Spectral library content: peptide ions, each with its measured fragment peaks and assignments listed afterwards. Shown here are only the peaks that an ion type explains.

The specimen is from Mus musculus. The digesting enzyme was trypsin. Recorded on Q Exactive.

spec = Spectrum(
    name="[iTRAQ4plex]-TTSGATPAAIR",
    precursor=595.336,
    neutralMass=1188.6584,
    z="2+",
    ms2={175.119: (100, "y(1)"), 944.516: (99, "y(10)"), 218.161: (72, "a(1)"), 843.468: (66, "y(9)"), 527.330: (54, "y(5)"), 756.437: (53, "y(8)"), 510.303: (49, "y(5)-NH3"), 240.134: (45, "internal-PAA"), 145.109: (45, "intact tag"), 246.157: (38, "b(1)"), 663.344: (31, "b(6)"), 562.296: (31, "b(5)"), 645.333: (26, "b(6)-H2O"), 491.258: (22, "b(4)"), 169.097: (18, "internal-PA"), 699.415: (18, "y(7)"), 158.092: (17, "y(1)-NH3"), 353.218: (17, "internal-PAAI"), 628.378: (17, "y(6)"), 342.213: (14, "y(3)-NH3"), 271.176: (13, "y(2)-NH3"), 416.225: (10, "b(3)-H2O"), 288.203: (10, "y(2)"), 473.247: (9, "b(4)-H2O"), 341.182: (9, "internal-ATPA"), 406.242: (9, "a(3)"), 831.435: (9, "b(8)"), 359.240: (9, "y(3)"), 926.505: (9, "y(10)-H2O"), 534.300: (8, "a(5)"), 347.205: (8, "b(2)"), 317.145: (7, "internal-TSGA"), 141.102: (7, "internal-PA-CO"), 434.237: (7, "b(3)")}
)
Match confidence: 99%

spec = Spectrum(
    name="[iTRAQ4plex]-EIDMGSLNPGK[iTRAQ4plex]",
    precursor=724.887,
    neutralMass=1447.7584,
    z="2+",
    ms2={445.289: (100, "y(3)"), 291.214: (68, "y(1)"), 502.263: (57, "b(3)"), 145.108: (47, "intact tag"), 274.152: (39, "b(1)"), 348.236: (28, "y(2)"), 246.157: (16, "a(1)"), 559.332: (15, "y(4)"), 777.358: (13, "b(6)"), 947.508: (10, "y(8)"), 633.306: (9, "b(4)"), 816.473: (9, "y(7)"), 759.344: (9, "b(6)-H2O"), 387.236: (8, "b(2)"), 1062.532: (7, "y(9)"), 1004.486: (7, "b(8)"), 690.327: (7, "b(5)"), 672.417: (5, "y(5)"), 427.278: (5, "y(3)-H2O"), 872.433: (5, "b(7)-H2O"), 749.364: (5, "a(6)"), 201.123: (5, "internal-SL"), 605.308: (5, "a(4)")}
)
Match confidence: 99%

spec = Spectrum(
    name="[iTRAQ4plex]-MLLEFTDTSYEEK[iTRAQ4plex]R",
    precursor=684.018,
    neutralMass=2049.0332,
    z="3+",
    ms2={145.109: (100, "intact tag"), 175.119: (95, "y(1)"), 631.360: (75, "b(4)"), 528.776: (59, "y(7) 2+"), 120.081: (54, "immonium F"), 389.234: (45, "b(2)"), 136.076: (45, "immonium Y"), 502.318: (43, "b(3)"), 276.150: (42, "b(1)"), 1056.545: (38, "y(7)"), 955.496: (34, "y(6)"), 447.315: (33, "y(2)"), 1171.572: (29, "y(8)"), 224.162: (27, "y(2) 2+"), 868.466: (26, "y(5)"), 710.346: (26, "y(10) 2+"), 1272.620: (25, "y(9)"), 248.155: (24, "a(1)"), 576.358: (21, "y(3)"), 705.402: (21, "y(4)"), 774.871: (19, "y(11) 2+"), 1419.687: (18, "y(10)"), 778.432: (18, "b(5)"), 831.413: (17, "y(12) 2+")}
)
Match confidence: 99%

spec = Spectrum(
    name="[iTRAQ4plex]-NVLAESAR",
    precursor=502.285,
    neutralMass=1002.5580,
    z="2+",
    ms2={259.152: (100, "b(1)"), 175.119: (85, "y(1)"), 646.353: (77, "y(6)"), 745.422: (68, "y(7)"), 533.269: (67, "y(5)"), 333.188: (54, "y(3)"), 358.221: (53, "b(2)"), 145.108: (39, "intact tag"), 471.305: (35, "b(3)"), 158.093: (29, "y(1)-NH3"), 542.343: (25, "b(4)"), 316.162: (23, "y(3)-NH3"), 330.226: (21, "a(2)"), 462.231: (18, "y(4)"), 231.157: (17, "a(1)"), 229.130: (16, "y(2)-NH3"), 671.386: (14, "b(5)"), 443.310: (11, "a(3)"), 445.203: (10, "y(4)-NH3"), 516.242: (10, "y(5)-NH3"), 246.156: (10, "y(2)"), 270.109: (8, "internal-AES-H2O"), 185.129: (8, "internal-LA"), 740.408: (8, "b(6)-H2O"), 112.087: (7, "immonium R-NH3"), 288.119: (7, "internal-AES"), 201.087: (7, "internal-AE"), 314.171: (7, "internal-LAE"), 159.077: (6, "internal-SA"), 629.327: (6, "y(6)-NH3"), 213.160: (5, "internal-VL"), 758.421: (4, "b(6)"), 493.777: (4, "p-NH3 2+"), 157.109: (4, "y(1)-H2O")}
)
Match confidence: 99%

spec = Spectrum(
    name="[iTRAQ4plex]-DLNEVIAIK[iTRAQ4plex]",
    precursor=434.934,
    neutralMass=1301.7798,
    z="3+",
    ms2={291.215: (100, "y(1)"), 616.306: (72, "b(4)"), 145.108: (45, "intact tag"), 475.336: (39, "y(3)"), 487.263: (36, "b(3)"), 404.298: (34, "y(2)"), 260.136: (19, "b(1)"), 373.220: (18, "b(2)"), 715.374: (15, "b(5)"), 588.421: (14, "y(4)"), 588.310: (12, "a(4)"), 102.055: (7, "immonium E"), 459.269: (6, "a(3)"), 345.225: (5, "a(2)")}
)
Match confidence: 99%

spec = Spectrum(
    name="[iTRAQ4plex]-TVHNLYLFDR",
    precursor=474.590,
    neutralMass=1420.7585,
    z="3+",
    ms2={175.119: (100, "y(1)"), 298.667: (78, "b(4) 2+"), 145.109: (54, "intact tag"), 120.081: (45, "immonium F"), 713.362: (45, "y(5)"), 110.071: (45, "immonium H"), 550.298: (43, "y(4)"), 437.214: (38, "y(3)"), 345.226: (34, "b(2)"), 482.284: (33, "b(3)"), 136.076: (32, "immonium Y"), 241.646: (32, "b(3) 2+"), 246.156: (25, "b(1)"), 158.093: (19, "y(1)-NH3"), 454.289: (19, "a(3)"), 596.329: (16, "b(4)"), 273.120: (14, "y(2)-NH3")}
)
Match confidence: 90%